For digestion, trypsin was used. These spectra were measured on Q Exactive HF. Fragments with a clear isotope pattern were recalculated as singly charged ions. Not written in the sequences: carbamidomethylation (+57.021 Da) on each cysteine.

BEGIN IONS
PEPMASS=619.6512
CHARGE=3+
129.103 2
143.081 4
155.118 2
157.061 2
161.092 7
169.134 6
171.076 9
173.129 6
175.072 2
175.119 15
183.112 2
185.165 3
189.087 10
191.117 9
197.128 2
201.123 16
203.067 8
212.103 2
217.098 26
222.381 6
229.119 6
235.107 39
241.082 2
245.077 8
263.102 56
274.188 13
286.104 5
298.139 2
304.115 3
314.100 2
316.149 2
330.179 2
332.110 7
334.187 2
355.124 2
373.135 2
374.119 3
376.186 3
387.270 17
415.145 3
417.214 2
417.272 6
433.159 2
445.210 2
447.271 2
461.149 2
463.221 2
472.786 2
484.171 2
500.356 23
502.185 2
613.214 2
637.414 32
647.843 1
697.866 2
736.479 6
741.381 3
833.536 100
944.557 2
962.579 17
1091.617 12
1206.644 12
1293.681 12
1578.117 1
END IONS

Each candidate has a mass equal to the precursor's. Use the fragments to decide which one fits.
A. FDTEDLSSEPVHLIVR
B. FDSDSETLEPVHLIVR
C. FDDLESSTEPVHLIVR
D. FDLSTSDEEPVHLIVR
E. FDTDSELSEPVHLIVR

Candidate D, FDLSTSDEEPVHLIVR. Ion matches (b and y): 10 for A, 10 for B, 10 for C, 17 for D and 10 for E.

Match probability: 99%
Peak identities:
833.536: y7
263.102: b2
235.107: a2
637.414: y5
500.356: y4
387.270: y3
962.579: y8
201.123: internal LS
175.119: y1
274.188: y2
1206.644: y10
1091.617: y9
1293.681: y11
189.087: internal ST
171.076: internal ST-H2O
245.077: internal DE
203.067: internal SD
161.092: internal ST-CO
332.110: internal SDE
417.272: y7++
173.129: internal LS-CO
229.119: internal DL
169.134: internal PV-CO
736.479: y6
286.104: internal TSD-H2O
374.119: internal DEE
376.186: b3
741.381: y13++
304.115: internal TSD
433.159: internal TSDE
334.187: internal PVH
183.112: internal LS-H2O
314.100: internal SDE-H2O
461.149: internal SDEE
197.128: internal PV
316.149: internal DLS
472.786: y8-H2O++
697.866: y12++
447.271: internal PVHL
175.072: internal SD-CO
944.557: y8-H2O
298.139: internal DLS-H2O
445.210: b4-H2O
463.221: b4